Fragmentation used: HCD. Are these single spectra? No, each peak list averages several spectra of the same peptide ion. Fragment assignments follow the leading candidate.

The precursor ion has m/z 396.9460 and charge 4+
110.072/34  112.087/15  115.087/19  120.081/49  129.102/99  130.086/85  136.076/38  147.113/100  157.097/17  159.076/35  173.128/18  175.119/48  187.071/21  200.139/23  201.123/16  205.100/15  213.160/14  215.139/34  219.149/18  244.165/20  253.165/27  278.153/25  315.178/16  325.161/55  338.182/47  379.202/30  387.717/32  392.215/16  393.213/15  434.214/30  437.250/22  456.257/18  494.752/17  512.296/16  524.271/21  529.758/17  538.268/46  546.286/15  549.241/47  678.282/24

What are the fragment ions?
112.087 imm R-17, 129.102 y1-18, 130.086 y1-17, 136.076 imm Y, 147.113 y1, 253.165 b2-17, 278.153 y2, 379.202 y3, 392.215 b7(2+), 456.257 b4, 529.758 b9-17(2+), 538.268 b9(2+)

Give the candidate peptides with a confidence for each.
IRGENGRYEMTMK (confidence 0.99)

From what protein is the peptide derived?
Inorganic triphosphatase (ygiF, P30871), residues 57 to 69.